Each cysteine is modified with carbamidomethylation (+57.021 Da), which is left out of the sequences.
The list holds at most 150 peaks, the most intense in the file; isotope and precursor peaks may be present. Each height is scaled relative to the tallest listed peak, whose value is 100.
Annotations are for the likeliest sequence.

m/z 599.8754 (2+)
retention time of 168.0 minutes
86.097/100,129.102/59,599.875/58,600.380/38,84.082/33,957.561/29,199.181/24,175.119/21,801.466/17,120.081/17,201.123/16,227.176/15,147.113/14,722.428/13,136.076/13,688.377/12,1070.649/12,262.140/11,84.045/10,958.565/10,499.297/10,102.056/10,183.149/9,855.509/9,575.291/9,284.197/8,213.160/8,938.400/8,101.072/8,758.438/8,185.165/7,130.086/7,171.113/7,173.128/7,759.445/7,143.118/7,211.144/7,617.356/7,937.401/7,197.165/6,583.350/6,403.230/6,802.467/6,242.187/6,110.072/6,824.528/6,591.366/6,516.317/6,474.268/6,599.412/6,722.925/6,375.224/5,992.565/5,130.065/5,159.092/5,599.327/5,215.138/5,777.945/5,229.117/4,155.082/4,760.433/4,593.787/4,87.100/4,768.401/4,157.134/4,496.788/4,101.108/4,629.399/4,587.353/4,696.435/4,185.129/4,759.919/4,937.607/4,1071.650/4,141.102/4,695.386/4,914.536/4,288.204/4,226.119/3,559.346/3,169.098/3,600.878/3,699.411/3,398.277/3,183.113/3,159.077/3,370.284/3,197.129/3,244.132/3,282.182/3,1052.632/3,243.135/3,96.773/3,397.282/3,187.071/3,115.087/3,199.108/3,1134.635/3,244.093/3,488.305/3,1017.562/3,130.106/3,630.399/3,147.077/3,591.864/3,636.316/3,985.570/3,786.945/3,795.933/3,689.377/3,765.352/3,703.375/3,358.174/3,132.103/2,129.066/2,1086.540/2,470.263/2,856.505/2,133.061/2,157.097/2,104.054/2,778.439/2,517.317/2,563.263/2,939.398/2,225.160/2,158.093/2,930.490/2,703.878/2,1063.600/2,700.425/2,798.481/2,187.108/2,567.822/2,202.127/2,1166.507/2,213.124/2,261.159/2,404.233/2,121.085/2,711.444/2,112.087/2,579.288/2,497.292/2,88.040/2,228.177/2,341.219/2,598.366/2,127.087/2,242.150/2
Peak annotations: y1 +K = 147.113, y2 +D = 262.140, y3 +I = 375.224, y4 +L = 488.305, y5 +A = 559.346, y7 +LE = 801.466, y9 +GV = 957.561, y10 +I = 1070.649, b2 +KI = 242.187, b4 +GV = 398.277, b7 +LEA = 711.444, b8 +L = 824.528, b9 +I = 937.607, b10 +D = 1052.632, y1-H2O = 129.102, y1-NH3 = 130.086, y2-H2O = 244.132, b2-NH3 = 225.160, b3-NH3 = 282.182, a1 = 101.108, a4 = 370.284, precursor-NH3++ = 591.366, precursor++ = 599.875, imm E-H2O = 84.045, imm K-NH3 = 84.082, imm L/I = 86.097, imm D = 88.040, imm E = 102.056, imm L/I isotope = 87.100, y1-H2O isotope = 130.106, precursor-NH3++ isotope = 591.864, precursor++ isotope = 600.380, precursor++ 2nd isotope = 600.878, y7 isotope = 802.467, y9 isotope = 958.565, y10 isotope = 1071.650
Likeliest peptide: KIGVLEALIDK (99%)
Mods: none
Formula: C55H99N13O16
Calculated mass: 1197.7333 Da
Cleavages seen: 8 of 10
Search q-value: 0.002
Precursor neutral mass: 1197.736 Da
Residues whose order the peaks leave open: G3-V4, L5-E6

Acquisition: The sample: organism: Synechococcus; treatment: cyanophage infection. Digest: trypsin. The measurements used Q Exactive as the mass spectrometer and HCD for fragmentation.